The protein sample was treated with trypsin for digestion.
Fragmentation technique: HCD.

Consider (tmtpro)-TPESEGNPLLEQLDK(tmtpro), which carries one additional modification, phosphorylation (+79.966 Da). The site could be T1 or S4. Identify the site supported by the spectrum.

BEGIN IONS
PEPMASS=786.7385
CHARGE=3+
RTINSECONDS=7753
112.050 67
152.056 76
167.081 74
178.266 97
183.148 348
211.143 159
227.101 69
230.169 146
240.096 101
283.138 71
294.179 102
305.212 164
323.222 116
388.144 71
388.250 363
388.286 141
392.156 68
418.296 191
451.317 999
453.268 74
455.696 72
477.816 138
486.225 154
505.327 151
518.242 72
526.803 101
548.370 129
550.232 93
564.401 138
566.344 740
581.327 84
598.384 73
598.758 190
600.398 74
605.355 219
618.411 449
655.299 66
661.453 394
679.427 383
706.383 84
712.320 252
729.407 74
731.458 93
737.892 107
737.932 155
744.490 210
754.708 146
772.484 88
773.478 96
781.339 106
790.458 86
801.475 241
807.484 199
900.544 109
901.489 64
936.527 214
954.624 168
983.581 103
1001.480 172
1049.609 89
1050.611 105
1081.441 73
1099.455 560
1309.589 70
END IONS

T1, not S4, is consistent with b1+ at 486.225 and b3+ at 712.320. The answer is T1, corresponding to (tmtpro)-T(ph)PESEGNPLLEQLDK(tmtpro).

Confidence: 99%
Interpreted peaks: 451.317 = y1+, 566.344 = y2+, 679.427 = y3+, 807.484 = y4+, 936.527 = y5+, 1049.609 = y6+, 486.225 = b1+, 712.320 = b3+, 1099.455 = b7+, 1309.589 = b9+, 790.458 = y4-NH3+, 781.339 = b4-H2O+, 1001.480 = b7-H3PO4+, 1081.441 = b7-H2O+, 388.144 = SEGN internal, 453.268 = PLLE internal, 581.327 = PLLEQ internal, 305.212 = tag ion, 1050.611 = y6+ isotope